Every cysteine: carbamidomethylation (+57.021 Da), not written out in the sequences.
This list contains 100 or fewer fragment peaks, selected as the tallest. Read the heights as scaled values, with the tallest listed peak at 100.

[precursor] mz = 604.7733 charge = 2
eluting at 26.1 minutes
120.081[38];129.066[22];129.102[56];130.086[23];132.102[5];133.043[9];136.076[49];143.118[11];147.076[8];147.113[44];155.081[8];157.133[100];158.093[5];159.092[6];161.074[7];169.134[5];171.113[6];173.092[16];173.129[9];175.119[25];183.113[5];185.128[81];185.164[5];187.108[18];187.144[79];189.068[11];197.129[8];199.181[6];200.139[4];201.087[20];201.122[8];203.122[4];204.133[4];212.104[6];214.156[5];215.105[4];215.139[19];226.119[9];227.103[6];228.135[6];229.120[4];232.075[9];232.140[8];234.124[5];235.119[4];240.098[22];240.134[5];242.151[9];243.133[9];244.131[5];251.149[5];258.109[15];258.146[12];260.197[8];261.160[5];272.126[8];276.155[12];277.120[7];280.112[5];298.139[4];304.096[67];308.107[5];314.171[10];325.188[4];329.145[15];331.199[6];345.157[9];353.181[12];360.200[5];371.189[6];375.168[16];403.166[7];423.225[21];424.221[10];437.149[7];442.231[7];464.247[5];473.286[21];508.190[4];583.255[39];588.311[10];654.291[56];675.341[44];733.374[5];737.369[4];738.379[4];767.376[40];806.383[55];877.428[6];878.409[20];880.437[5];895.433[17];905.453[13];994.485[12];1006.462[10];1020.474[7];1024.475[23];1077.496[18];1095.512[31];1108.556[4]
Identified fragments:
mz,ion
175.12,y1
232.14,y2
360.20,y3
473.29,y4
588.31,y5
675.34,y6
806.38,y7
905.45,y8
1020.47,y9
1077.50,y10
189.07,b2
304.10,b3
403.17,b4
158.09,y1-NH3
161.07,a2
375.17,a4
Sequence: MGDVMSDLQGR
Probability correct: 99%
PTMs: none | Calculated mass: 1207.5325 Da | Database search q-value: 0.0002 | Neutral mass: 1207.532 Da | Order not shown by the fragments: none
Likely interfering peptide: IAEQLACFEK, charge 2, m/z 604.80; its peaks: y1 147.11, b2 185.13, y2 276.16, b3 314.17, y3 423.23, b4 442.23, y4 583.26, y5 654.29, y6 767.38, y7 895.43, y8 1024.48, y9 1095.51

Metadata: The protein sample was treated with trypsin for digestion. Tandem mass spectra were obtained on Q Exactive HF by means of HCD fragmentation.